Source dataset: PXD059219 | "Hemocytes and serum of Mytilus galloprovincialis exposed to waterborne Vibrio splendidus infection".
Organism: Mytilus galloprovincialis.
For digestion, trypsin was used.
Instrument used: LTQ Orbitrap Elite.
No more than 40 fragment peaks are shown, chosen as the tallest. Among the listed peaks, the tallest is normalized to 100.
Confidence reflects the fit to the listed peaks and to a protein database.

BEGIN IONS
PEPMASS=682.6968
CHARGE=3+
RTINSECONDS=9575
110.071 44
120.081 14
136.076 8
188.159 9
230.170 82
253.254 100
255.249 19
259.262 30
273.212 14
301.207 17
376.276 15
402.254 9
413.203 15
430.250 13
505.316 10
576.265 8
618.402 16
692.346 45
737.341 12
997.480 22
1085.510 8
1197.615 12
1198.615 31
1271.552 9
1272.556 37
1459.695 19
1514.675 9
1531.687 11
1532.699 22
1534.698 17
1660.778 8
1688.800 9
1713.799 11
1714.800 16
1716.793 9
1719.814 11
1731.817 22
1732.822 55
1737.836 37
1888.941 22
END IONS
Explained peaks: 230.17: cleaved tag; 692.35: b_4; 301.21: b_1; 618.40: y_3; 376.28: y_1; 120.08: imm(F); 273.21: a_1; 430.25: b_2; 505.32: y_2; 402.25: a_2
Matches:
1) [TMT6plex]-AEFDLTSLNADLEK[TMT6plex], carrying a sodium ion in place of a proton (+21.982 Da) at an undetermined site: 40%
2) something unlisted: 60%